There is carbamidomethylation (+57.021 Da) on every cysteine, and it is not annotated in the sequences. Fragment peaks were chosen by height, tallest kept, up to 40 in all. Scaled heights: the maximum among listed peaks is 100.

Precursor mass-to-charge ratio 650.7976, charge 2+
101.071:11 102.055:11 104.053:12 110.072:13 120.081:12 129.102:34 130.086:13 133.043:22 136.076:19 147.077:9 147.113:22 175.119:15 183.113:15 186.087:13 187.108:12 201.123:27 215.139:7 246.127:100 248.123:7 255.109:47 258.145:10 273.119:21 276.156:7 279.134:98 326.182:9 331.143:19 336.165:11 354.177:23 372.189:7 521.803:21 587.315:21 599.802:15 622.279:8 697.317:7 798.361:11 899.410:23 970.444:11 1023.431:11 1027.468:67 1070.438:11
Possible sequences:
- CIGATTTEEYR (near certain)
Modified residues: only the fixed ones | Formula: C53H85N15O21S | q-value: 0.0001 | From protein: ClpB protein (GL50803_0017520, A8B6K3) | Order taken from the database: C1-I2, T7-Y10
Ion assignments: 175.119 = y1+ +R | 697.317 = y5+ | 798.361 = y6+ +T | 899.410 = y7+ +T | 970.444 = y8+ +A | 1027.468 = y9+ +G | 331.143 = b3+ +CIG | 133.043 = a1+ | 246.127 = a2+ | 102.055 = Imm-E | 136.076 = Imm-Y

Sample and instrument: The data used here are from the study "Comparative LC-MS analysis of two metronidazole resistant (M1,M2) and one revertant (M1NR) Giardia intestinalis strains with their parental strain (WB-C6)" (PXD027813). Sample organism: Giardia lamblia ATCC 50803. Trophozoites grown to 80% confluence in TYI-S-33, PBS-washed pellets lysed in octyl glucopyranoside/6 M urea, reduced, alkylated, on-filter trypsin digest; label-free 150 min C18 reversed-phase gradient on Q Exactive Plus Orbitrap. Conditions of this sample: material: trophozoite cells; medium: TYI-S-33; strain: WB-C6; genotype: parental, metronidazole sensitive. Protease for the digest: trypsin. Tandem mass spectra were obtained on Q Exactive Plus by means of HCD fragmentation.